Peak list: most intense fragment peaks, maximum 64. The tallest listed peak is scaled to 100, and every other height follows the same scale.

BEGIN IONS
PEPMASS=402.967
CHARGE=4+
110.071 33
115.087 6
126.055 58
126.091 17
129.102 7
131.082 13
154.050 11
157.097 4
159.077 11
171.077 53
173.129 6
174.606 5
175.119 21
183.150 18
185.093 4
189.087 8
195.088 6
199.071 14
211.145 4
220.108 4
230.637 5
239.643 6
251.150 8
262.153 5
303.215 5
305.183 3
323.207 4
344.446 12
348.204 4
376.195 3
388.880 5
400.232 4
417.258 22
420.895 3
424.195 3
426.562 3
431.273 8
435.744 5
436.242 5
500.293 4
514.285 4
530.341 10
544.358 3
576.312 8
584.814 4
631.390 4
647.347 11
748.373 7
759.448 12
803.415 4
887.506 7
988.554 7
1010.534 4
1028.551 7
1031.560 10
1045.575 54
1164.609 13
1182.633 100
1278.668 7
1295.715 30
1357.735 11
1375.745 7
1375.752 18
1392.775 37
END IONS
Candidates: no peptide assigned
Observed mass: 1607.839 Da

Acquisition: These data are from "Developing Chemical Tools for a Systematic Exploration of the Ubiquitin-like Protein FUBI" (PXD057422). The sample analysed here came from Homo sapiens. Sample conditions: strain: HEK293T; material: cell lysate pulldown; extract: neutravidin affinity pulldown. Enzyme: trypsin. Note that the instrument was Orbitrap Exploris 480. Fragment m/z values are singly charged equivalents where a charge could be assigned, and as recorded otherwise.